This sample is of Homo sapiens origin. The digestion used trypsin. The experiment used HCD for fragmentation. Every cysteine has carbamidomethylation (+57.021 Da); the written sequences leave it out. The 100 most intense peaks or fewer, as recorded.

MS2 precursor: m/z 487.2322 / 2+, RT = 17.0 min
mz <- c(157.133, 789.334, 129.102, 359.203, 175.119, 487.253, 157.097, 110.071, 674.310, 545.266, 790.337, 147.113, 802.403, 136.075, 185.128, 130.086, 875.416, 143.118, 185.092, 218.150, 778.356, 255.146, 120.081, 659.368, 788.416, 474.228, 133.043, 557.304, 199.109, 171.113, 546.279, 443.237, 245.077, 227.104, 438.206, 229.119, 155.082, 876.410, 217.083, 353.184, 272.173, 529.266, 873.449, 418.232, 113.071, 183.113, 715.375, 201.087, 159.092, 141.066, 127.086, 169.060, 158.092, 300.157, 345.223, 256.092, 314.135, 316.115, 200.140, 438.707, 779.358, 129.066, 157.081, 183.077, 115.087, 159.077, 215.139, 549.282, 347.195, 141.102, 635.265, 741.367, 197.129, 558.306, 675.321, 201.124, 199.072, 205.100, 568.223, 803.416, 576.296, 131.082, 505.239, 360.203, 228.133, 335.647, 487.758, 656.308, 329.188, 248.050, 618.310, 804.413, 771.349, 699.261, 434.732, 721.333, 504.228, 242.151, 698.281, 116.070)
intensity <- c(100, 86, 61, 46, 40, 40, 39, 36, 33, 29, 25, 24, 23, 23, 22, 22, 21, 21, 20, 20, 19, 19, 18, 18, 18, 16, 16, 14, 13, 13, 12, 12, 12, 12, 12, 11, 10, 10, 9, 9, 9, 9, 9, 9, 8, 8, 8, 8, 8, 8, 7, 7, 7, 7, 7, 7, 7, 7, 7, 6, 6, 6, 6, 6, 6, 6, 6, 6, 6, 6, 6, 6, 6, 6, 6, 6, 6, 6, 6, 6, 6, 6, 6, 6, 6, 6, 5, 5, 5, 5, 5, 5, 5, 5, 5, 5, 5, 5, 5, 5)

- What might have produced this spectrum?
  ALDEADSPR, probability 99%

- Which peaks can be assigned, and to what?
  - a2, 157.133
- y1-NH3, 158.092
- y1, 175.119
- b2, 185.128
- y2-NH3, 255.146
- y2, 272.173
- b3, 300.157
- internal-DEA, 316.115
- y3, 359.203
- y3 M+1, 360.203
- y4, 474.228
- y5, 545.266
- y6-H2O, 656.308
- y6, 674.310
- y7, 789.334
- y7 M+1, 790.337
Likely also present: SPELQAEAK [z=2] - y1 147.113, b2 185.092, y2 218.150, b3 314.135, y4 418.232, y6 659.368, y7 788.416